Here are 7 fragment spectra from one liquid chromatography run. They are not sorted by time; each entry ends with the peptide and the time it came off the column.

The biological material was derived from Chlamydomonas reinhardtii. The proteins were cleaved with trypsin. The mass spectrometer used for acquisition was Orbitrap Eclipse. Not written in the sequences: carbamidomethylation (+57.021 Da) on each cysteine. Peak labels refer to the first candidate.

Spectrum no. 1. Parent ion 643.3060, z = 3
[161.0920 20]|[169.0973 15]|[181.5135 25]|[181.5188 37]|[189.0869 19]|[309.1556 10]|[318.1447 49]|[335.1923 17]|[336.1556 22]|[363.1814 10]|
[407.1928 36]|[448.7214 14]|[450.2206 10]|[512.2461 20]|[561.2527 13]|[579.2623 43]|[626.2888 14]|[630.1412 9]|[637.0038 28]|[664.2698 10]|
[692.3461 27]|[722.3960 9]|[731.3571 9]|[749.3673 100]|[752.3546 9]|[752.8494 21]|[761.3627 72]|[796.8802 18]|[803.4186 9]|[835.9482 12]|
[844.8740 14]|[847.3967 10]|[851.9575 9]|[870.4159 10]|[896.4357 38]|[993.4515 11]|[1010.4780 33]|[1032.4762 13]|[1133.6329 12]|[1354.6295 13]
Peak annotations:
335.1923 y3
450.2206 y4
579.2623 y5
692.3461 y6
749.3673 y7
896.4357 y8
448.7214 y8 2+
1010.4780 y9
761.3627 y15 2+
796.8802 y16 2+
870.4159 y17 2+
189.0869 b2
336.1556 b3
407.1928 b4
847.3967 b9
1032.4762 b11
561.2527 y5-H2O
731.3571 y7-H2O
993.4515 y9-NH3
752.3546 y15-H2O 2+
752.8494 y15-NH3 2+
318.1447 b3-H2O
161.0920 a2
169.0973 internal-AP
512.2461 internal-PASANA
First choice: STFAPASANANFGIEDSTK (99%)
Recorded at 45.0 min

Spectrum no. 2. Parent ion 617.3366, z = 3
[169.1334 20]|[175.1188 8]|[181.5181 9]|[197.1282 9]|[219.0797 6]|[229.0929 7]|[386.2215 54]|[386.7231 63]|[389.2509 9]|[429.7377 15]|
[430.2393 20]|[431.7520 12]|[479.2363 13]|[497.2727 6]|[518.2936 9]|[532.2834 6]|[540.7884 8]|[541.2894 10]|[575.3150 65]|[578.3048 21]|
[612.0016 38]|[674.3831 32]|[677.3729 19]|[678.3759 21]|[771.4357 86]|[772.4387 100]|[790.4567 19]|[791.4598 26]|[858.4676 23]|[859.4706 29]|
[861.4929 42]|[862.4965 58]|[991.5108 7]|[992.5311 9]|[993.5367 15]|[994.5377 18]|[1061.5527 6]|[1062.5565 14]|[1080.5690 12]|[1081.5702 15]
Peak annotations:
175.1188 y1
389.2509 y3
518.2936 y4
575.3150 y5
674.3831 y6
771.4357 y7
386.2215 y7 2+
858.4676 y8
429.7377 y8 2+
229.0929 b2
479.2363 b4
578.3048 b5
677.3729 b6
790.4567 b7
861.4929 b8
992.5311 b9
859.4706 y16-H2O 2+
772.4387 b7-H2O
386.7231 b7-H2O 2+
1061.5527 b10-H2O
169.1334 internal-PV-CO
197.1282 internal-PV
219.0797 internal-MS
First choice: NNLHVVLAMSPVGETLR (99%)
Recorded at 52.0 min

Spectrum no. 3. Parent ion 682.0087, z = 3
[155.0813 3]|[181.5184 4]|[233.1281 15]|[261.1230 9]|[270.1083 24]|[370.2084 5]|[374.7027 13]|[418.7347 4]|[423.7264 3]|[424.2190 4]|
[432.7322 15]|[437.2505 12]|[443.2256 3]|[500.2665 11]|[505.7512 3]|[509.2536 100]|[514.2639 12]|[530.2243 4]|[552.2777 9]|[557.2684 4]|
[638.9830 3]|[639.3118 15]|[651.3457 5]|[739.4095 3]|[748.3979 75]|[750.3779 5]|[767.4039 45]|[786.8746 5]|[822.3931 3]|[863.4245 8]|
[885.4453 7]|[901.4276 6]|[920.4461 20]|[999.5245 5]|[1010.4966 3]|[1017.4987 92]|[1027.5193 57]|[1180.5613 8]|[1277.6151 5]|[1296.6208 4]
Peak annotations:
437.2505 y3
552.2777 y4
651.3457 y5
748.3979 y6
374.7027 y6 2+
863.4245 y7
920.4461 y8
1017.4987 y9
509.2536 y9 2+
1180.5613 y10
1277.6151 y11
639.3118 y11 2+
443.2256 b4
557.2684 b6
767.4039 b8
432.7322 b9 2+
1027.5193 b10
514.2639 b10 2+
1296.6208 b13
750.3779 b8-NH3
423.7264 b9-H2O 2+
424.2190 b9-NH3 2+
1010.4966 b10-NH3
505.7512 b10-NH3 2+
739.4095 a8
999.5245 a10
155.0813 internal-GP
233.1281 internal-PY-CO
261.1230 internal-PY
270.1083 internal-PGD
530.2243 internal-PYPGD
First choice: GKEQGGPLPYPGDPVDVYR (99%)
Recorded at 43.4 min

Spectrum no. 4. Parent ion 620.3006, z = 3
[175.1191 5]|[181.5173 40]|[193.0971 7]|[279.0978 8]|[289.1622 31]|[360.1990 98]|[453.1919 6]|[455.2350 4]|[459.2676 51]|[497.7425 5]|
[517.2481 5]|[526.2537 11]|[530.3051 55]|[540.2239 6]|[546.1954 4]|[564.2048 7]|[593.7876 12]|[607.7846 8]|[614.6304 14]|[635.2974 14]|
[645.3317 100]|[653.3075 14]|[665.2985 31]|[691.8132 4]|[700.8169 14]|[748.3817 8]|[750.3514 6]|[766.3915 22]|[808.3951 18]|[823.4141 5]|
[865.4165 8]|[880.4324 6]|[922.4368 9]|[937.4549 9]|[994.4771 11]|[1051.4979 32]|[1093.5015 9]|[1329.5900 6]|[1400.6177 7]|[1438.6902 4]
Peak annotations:
175.1191 y1
289.1622 y3
360.1990 y4
459.2676 y5
530.3051 y6
645.3317 y7
808.3951 y8
865.4165 y9
922.4368 y10
1093.5015 y13
453.1919 b4
540.2239 b5
653.3075 b6
766.3915 b7
823.4141 b8
880.4324 b9
937.4549 b10
994.4771 b11
497.7425 b11 2+
1051.4979 b12
526.2537 b12 2+
607.7846 b13 2+
1329.5900 b14
665.2985 b14 2+
1400.6177 b15
700.8169 b15 2+
750.3514 b16 2+
635.2974 b6-H2O
748.3817 b7-H2O
517.2481 b12-H2O 2+
691.8132 b15-H2O 2+
614.6304 precursor-NH3 3+
279.0978 internal-YD
First choice: SPMHSILGGGGGYDAVAGGR (99%)
Recorded at 36.2 min

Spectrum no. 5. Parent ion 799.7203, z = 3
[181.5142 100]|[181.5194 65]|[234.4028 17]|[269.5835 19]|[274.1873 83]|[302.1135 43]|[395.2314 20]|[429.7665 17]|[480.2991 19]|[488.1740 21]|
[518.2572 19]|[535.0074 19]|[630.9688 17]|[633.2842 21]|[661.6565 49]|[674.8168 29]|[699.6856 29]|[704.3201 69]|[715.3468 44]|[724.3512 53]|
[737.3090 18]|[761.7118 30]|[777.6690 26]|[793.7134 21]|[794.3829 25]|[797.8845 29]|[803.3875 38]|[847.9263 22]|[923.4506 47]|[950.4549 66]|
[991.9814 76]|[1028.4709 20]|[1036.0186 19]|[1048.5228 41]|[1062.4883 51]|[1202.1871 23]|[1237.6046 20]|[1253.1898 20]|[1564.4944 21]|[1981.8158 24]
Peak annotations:
274.1873 y2
518.2572 y4
633.2842 y5
704.3201 y6
803.3875 y7
950.4549 y8
1237.6046 y11
923.4506 y16 2+
991.9814 y17 2+
661.6565 y17 3+
1048.5228 y18 2+
302.1135 b2
674.8168 b11 2+
724.3512 b12 2+
797.8845 b13 2+
1062.4883 b18 2+
715.3468 b12-H2O 2+
793.7134 precursor-H2O 3+
First choice: DWLHERPPETSVFVADEDVR (99%)
Recorded at 53.3 min

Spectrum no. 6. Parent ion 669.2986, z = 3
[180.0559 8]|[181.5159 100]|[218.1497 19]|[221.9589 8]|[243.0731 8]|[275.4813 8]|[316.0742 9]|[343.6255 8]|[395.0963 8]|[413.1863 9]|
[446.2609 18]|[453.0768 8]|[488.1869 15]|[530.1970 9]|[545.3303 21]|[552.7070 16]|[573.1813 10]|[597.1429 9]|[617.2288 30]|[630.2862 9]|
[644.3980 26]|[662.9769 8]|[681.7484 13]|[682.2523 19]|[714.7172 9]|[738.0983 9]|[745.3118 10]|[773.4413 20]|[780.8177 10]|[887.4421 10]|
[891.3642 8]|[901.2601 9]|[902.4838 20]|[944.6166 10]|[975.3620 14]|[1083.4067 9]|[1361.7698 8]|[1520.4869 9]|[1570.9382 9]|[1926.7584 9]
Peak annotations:
218.1497 y2
446.2609 y4
545.3303 y5
644.3980 y6
773.4413 y7
902.4838 y8
630.2862 b5
745.3118 b6
975.3620 b8
488.1869 b8 2+
552.7070 b9 2+
617.2288 b10 2+
681.7484 b11 2+
780.8177 b13 2+
682.2523 b11 2+ isotope
First choice: KRDDDDDDEEEVVVEAK (99%)
Recorded at 19.0 min

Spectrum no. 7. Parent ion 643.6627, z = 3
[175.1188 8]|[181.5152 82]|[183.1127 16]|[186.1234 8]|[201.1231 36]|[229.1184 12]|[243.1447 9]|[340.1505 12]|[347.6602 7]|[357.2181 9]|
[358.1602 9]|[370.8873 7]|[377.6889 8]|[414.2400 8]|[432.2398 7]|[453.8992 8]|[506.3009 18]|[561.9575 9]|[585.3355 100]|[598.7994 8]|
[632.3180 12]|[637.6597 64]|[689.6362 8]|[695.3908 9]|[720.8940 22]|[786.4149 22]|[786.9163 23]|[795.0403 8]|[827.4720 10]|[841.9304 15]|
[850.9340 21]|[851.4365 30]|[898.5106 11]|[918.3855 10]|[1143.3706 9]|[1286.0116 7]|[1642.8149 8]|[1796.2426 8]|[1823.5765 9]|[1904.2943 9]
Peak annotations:
175.1188 y1
585.3355 y5
357.2181 y6 2+
827.4720 y7
414.2400 y7 2+
898.5106 y8
506.3009 y9 2+
720.8940 y13 2+
786.4149 y14 2+
850.9340 y15 2+
229.1184 b2
358.1602 b3
918.3855 b8
841.9304 y15-H2O 2+
340.1505 b3-H2O
201.1231 a2
637.6597 precursor-H2O 3+
186.1234 internal-GK
243.1447 internal-NK
786.9163 y14 2+ isotope
851.4365 y15 2+ isotope
First choice: EVEMGKEDLANKPEAIR (99%)
Recorded at 22.7 min